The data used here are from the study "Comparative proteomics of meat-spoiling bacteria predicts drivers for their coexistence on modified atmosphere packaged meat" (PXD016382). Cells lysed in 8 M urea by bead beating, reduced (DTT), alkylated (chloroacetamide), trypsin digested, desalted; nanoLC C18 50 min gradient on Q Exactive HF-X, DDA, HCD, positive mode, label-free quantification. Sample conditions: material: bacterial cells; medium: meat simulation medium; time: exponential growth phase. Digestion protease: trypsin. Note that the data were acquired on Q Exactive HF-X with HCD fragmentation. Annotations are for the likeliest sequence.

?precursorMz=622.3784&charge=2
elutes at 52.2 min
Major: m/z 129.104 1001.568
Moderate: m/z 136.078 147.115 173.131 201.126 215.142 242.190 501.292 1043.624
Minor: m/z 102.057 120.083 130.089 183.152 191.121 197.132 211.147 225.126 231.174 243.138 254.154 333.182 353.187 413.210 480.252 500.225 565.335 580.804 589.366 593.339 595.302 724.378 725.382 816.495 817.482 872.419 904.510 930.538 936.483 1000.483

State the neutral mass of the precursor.
1242.742 Da = 2 × (m/z − 1.00728).

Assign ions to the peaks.
147.115 y1 +K | 589.366 y5 | 816.495 y7 +NI | 930.538 y8 +N | 1043.624 y9 +L | 201.126 b2 +TV | 129.104 y1-18 | 130.089 y1-17 | 242.190 y2-18 | 173.131 a2

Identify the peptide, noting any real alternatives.
TVLNNIDLTIK
Assignment confidence: confident
Another precursor seems to contribute: ELGAM[Oxidation]MLFGEK/2 at m/z 621.31, with 243.138 b2 | 333.182 y3 | 480.252 y4 | 593.339 y5 | 724.378 y6